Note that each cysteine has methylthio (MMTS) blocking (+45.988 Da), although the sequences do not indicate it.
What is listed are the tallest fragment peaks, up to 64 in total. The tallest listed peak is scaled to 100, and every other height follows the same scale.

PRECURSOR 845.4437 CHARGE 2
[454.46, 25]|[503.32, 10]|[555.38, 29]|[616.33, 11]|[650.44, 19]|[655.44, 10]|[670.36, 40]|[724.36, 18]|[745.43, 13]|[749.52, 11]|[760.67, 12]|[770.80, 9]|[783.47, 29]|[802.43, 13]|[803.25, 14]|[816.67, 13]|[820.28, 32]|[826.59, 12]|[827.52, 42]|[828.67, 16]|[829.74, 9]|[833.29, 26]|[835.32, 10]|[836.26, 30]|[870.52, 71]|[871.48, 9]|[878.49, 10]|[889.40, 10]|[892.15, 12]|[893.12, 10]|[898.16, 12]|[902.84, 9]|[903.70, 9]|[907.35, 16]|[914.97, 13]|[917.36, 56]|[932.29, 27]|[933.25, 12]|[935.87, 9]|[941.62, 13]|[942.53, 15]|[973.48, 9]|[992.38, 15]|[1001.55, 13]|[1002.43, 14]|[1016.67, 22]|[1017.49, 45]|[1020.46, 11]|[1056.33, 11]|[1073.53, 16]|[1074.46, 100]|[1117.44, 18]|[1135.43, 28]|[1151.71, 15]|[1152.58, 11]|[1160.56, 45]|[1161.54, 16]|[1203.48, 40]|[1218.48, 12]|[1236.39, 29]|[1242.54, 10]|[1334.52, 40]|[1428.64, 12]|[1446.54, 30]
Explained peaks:
- 454.46: y4
- 555.38: y5 +T
- 670.36: y6 +D
- 783.47: y7 +L
- 870.52: y8 +S
- 1017.49: y9 +F
- 1074.46: y10 +G
- 1203.48: y11 +E
- 1334.52: y12 +M
- 724.36: y13 2+ +I
- 616.33: b5
- 820.28: b7 +GF
- 907.35: b8 +S
- 1020.46: b9 +L
- 1135.43: b10 +D
- 1236.39: b11 +T
- 1446.54: b13 +PL
- 802.43: b7-H2O
- 889.40: b8-H2O
- 1002.43: b9-H2O
- 1117.44: b10-H2O
- 1218.48: b11-H2O
- 1428.64: b13-H2O
- 836.26: parent-H2O 2+
- 871.48: y8 iso1
Top candidate: ELIMEGFSLDTPLPK
Estimated probability: 0.99
Modifications: none; Bonds covered: 11 of 14; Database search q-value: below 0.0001; Organism: Bemisia tabaci; Observed mass: 1688.873 Da

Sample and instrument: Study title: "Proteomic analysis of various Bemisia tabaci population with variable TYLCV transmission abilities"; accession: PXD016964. Sample source (organism): Bemisia tabaci. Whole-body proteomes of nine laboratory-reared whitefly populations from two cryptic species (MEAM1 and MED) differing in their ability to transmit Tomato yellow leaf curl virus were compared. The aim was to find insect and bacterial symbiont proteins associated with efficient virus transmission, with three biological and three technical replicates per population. Recorded for this sample: material: whole adult insects; medium: cotton seedlings. Enzyme: trypsin. Spectra were acquired on LTQ Orbitrap Velos. Low-resolution MS/MS; allow 0.5 m/z on fragment masses.